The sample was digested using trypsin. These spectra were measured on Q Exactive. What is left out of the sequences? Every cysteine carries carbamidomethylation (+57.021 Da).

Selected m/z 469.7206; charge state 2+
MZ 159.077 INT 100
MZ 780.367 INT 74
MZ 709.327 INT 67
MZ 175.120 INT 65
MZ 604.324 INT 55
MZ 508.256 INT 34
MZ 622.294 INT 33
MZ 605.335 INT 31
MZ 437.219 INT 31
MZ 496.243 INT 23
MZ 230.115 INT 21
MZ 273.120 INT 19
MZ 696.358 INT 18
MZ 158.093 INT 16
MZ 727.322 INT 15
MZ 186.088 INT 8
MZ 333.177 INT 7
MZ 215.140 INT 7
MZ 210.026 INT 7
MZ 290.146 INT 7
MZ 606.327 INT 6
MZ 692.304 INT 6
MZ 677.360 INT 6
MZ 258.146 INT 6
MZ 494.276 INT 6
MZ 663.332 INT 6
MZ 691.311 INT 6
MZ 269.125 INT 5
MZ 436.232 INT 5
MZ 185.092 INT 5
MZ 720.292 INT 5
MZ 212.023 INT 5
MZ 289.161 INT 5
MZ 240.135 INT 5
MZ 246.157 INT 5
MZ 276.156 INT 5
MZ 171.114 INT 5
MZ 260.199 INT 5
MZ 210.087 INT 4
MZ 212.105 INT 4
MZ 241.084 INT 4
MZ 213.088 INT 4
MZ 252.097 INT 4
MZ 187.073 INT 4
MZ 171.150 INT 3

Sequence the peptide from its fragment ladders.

Precursor m/z 469.7206, charge 2+, neutral mass 937.427 Da.

y series, read from the C-terminus, beginning at water plus a proton (19.018):
y1 175.120: +156.102 = R
y2 290.146: +115.026 = D
y3 437.219: +147.073 = F
y4 508.256: +71.037 = A
y5 622.294: +114.038 = N
y6 709.327: +87.033 = S
y7 780.367: +71.040 = A
From the final y ion to the full peptide (MH+): 158.07 = a gap that fits A + S, or G + T (order open)

b ladder, read from the N-terminal end, beginning with a proton (1.007):
b2 159.077: +158.070 = a gap that fits A + S, or G + T (order open)
b3 230.115: +71.038 = A

That gives <gap 158.070>ASNAFDR; these steps do not settle the rest.

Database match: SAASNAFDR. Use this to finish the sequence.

158.070: SA, 158.069 by calculation
Peptide mass: 937.425 Da (calculated).

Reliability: 99%
Interpreted peaks:
ion	m/z
y1	175.120
y2	290.146
y3	437.219
y4	508.256
y5	622.294
y6	709.327
y7	780.367
b2	159.077
b3	230.115
y1-NH3	158.093
y2-NH3	273.120
y6-H2O	691.311
y6-NH3	692.304
b3-H2O	212.105
NA internal	186.088